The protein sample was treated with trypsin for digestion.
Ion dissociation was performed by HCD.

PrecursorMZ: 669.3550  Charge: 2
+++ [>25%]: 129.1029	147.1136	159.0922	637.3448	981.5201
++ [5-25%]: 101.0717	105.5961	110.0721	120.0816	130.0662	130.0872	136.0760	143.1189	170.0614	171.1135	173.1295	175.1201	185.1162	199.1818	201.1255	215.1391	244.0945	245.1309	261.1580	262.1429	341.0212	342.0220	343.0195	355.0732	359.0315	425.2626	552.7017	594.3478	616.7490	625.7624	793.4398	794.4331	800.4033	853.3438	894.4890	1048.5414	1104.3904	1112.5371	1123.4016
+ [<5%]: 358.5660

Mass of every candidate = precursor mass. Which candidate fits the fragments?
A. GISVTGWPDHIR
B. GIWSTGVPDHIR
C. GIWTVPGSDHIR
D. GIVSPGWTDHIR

The answer is B.

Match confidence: confident, 99%
Assigned peaks:
159.09	imm W
637.34	y5
981.52	y9
110.07	imm H
793.44	y7
425.26	y3
894.49	y8
175.12	y1
143.12	a2
171.11	b2